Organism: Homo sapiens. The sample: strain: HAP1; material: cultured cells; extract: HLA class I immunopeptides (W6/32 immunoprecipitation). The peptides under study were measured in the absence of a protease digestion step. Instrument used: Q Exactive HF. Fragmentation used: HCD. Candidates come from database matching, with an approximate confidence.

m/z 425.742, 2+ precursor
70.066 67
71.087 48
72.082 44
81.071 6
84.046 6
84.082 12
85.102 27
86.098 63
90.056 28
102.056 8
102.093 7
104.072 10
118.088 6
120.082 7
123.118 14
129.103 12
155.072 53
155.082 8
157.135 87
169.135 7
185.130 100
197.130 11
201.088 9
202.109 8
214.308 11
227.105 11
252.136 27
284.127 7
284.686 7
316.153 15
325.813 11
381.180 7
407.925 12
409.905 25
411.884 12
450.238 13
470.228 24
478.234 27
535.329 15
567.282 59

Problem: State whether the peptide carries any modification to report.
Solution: Negative.

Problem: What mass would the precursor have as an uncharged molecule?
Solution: 849.469 Da, which is the difference m/z − 1.00728 multiplied by 2.

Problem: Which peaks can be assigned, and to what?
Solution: [(90.056, "y(1)"), (316.153, "y(3)"), (470.228, "y(5)"), (567.282, "y(6)"), (185.130, "b(2)"), (535.329, "b(6)"), (201.088, "y(2)-H2O"), (157.135, "a(2)"), (155.082, "int(PG)"), (169.135, "int(VP-CO)"), (197.130, "int(VP)"), (227.105, "int(PE)"), (252.136, "int(PPG)"), (284.127, "int(GPE)"), (381.180, "int(PGPE)"), (478.234, "int(PPGPE)"), (70.066, "immonium P"), (72.082, "immonium V"), (84.046, "immonium E-H2O"), (86.098, "immonium L/I"), (102.056, "immonium E")]

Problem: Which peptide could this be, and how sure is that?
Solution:
1. AIVPPGPEA - 99%

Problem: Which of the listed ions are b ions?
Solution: b2 and b6.

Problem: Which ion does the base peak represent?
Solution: Peak at m/z 185.130, assigned b(2): the first 2 residues (AI), charge 1+.

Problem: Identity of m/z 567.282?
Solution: m/z 567.282 is labelled y(6), which refers to the last 6 residues (PPGPEA), charge 1+.

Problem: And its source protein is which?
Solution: KH domain-containing RNA-binding protein QKI (QKI, Q96PU8), residues 273 to 281.